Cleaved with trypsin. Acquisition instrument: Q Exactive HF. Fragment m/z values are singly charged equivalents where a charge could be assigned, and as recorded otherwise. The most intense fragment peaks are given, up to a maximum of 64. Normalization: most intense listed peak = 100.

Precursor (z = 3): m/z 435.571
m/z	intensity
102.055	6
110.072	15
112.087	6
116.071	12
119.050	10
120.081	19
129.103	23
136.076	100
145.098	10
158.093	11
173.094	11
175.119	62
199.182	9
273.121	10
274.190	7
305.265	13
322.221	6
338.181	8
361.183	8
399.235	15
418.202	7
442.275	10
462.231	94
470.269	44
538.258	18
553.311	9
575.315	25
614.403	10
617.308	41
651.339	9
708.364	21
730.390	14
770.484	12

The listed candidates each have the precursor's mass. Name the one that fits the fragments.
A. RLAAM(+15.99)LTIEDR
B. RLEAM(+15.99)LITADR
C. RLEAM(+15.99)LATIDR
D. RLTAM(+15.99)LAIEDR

B (RLEAM(+15.99)LITADR). The matched b and y ions number 1 for A, 8 for B, 6 for C and 2 for D.

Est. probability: 99%
Fragment assignments: 175.119 y1, 361.183 y3, 462.231 y4, 575.315 y5, 399.235 b3, 470.269 b4, 617.308 b5, 730.390 b6, 158.093 y1-NH3, 273.121 y2-NH3, 553.311 b5-CH4SO, 442.275 a4, 145.098 int. TA-CO, 173.094 int. TA, 102.055 imm E, 112.087 imm R-NH3